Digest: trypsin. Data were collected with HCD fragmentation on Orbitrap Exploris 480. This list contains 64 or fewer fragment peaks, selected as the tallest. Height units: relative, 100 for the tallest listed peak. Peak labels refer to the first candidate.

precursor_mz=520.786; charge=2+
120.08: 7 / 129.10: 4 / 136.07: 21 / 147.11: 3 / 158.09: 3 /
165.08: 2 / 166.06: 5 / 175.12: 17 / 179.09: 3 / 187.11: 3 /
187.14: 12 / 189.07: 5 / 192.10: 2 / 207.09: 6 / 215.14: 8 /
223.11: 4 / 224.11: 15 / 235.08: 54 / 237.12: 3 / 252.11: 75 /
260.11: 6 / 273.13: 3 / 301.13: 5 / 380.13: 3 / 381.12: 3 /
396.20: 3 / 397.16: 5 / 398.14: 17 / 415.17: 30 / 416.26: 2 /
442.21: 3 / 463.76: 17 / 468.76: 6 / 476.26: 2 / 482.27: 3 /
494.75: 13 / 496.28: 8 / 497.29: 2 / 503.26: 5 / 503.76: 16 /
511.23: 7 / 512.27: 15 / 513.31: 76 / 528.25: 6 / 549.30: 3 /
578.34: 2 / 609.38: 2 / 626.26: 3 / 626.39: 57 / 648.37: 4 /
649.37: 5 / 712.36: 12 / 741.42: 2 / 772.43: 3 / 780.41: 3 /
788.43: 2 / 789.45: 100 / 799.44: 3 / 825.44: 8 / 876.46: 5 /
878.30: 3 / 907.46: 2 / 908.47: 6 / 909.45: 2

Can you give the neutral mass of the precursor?
1039.557 Da, which is the difference m/z − 1.00728 multiplied by 2.

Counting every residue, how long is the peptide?
The peptide is 9 residues long.

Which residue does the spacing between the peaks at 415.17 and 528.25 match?
The difference is 113.08, which corresponds to leucine or isoleucine (L/I), residue mass 113.08.

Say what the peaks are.
175.12	y1
416.26	y4
513.31	y5
626.39	y6
789.45	y7
463.76	y8^2
252.11	b2
415.17	b3
528.25	b4
158.09	y1-NH3
496.28	y5-NH3
772.43	y7-NH3
235.08	b2-NH3
397.16	b3-H2O
398.14	b3-NH3
511.23	b4-NH3
224.11	a2
512.27	parent-NH3^2
273.13	internal-HY-CO
301.13	internal-HY
136.07	immonium Y

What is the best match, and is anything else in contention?
#1 NHYLPGLAR	99%

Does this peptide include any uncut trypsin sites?
No, none.

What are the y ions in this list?
y1, y4, y5, y6, y7 and y8.

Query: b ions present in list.
b2, b3 and b4.